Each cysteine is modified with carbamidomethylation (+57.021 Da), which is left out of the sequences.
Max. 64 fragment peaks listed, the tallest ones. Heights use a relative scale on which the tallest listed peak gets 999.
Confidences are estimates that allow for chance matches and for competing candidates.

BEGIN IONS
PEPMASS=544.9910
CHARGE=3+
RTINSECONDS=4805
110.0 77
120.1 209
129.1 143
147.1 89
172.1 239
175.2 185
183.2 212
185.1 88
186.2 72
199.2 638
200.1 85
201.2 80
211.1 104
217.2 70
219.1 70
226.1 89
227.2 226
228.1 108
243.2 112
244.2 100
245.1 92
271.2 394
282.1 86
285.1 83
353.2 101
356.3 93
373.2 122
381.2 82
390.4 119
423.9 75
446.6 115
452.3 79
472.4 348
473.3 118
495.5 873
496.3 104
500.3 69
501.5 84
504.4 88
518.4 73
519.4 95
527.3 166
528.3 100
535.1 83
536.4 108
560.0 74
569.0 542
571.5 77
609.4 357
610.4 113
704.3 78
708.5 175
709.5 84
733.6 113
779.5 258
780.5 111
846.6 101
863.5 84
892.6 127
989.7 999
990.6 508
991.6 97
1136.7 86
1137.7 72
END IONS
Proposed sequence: LLGNVFPIAVHPLSR (confident)
Chemical formula: C77H125N21O18
Calculated mass: 1631.9511 Da
Precursor error: +0.0 ppm
Matched intensity: 60%
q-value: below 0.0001
Protein: Phosphatidylinositol transfer protein (TGME49_289570, S8EWX9)
Measured neutral mass: 1631.951 Da
Residues whose order the peaks leave open: G3-V5, P12-S14
Assigned peaks: imm(H) (110.0), imm(F) (120.1), y1+ (175.2), a2+ (199.2), b2+ (227.2), b4-NH3+ or y7-H2O++ (381.2), y7++ (390.4), y4+ (472.4), y4+ iso1 (473.3), y9++ (495.5), y10-H2O++ (560.0), y10++ (569.0), y5+ (609.4), y5+ iso1 (610.4), y13++ (704.3), y6+ (708.5), y6+ iso1 (709.5), y7+ (779.5), y7+ iso1 (780.5), y8+ (892.6), y9+ (989.7), y9+ iso1 (990.6), y10+ (1136.7), y10+ iso1 (1137.7)

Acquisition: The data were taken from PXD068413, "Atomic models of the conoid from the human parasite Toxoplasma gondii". This sample is of Toxoplasma gondii origin. Cryo-EM structures of the Toxoplasma gondii conoid complexes were determined and conoid proteins identified. Proteomics of isolated conoid preparations (gel-separated, pooled sections) supported protein identification; a single run is deposited. Cleaved with trypsin. Spectrometer: Orbitrap Eclipse. Fragment tolerance: 0.5 m/z.